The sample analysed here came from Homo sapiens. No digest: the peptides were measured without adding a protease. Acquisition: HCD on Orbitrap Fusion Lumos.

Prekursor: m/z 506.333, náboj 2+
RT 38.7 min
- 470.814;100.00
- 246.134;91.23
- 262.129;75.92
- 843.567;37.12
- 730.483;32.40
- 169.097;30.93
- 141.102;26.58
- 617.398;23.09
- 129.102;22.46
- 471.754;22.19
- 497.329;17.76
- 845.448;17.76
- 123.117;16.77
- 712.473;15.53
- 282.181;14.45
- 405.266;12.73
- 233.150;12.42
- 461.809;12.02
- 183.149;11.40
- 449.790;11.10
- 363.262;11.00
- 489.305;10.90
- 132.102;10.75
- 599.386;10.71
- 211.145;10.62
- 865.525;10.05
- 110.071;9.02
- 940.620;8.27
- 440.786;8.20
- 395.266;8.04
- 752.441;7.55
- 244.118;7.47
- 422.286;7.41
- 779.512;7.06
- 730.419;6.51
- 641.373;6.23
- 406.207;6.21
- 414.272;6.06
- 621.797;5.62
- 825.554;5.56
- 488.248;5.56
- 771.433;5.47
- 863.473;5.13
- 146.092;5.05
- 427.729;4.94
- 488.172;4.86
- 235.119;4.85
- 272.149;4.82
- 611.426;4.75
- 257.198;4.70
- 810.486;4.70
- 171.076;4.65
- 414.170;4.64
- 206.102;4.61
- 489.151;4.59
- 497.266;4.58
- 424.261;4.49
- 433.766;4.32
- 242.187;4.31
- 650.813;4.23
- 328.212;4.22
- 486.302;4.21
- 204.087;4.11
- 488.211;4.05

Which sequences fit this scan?
- APLLKKQTL	99%

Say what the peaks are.
y1 at 132.10, a2 at 141.10, b2 at 169.10, internal PL-CO at 183.15, internal PL at 211.15, y2 at 233.15, internal LK at 242.19, internal KK at 257.20, b3 at 282.18, b4 at 395.27, y7 2+ at 422.29, b8 2+ at 440.79, y8-H2O 2+ at 461.81, y8 2+ at 470.81, internal KKQT at 486.30, y4 at 489.31, p-H2O 2+ at 497.33, y5-H2O at 599.39, y5 at 617.40, y6-H2O at 712.47, y6 at 730.48, b7 at 779.51, y7-H2O at 825.55, y7 at 843.57, y8 at 940.62

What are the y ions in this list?
y1, y2, y4, y5, y6, y7 and y8.

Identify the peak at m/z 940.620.
The peak at m/z 940.620 is y8: the last 8 residues (PLLKKQTL), charge 1+.

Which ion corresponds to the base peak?
The peak at m/z 470.814 comes from y8 2+, that is, the last 8 residues (PLLKKQTL), charge 2+.

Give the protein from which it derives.
DNA excision repair protein ERCC-5 (ERCC5, P28715), residues 80 to 88.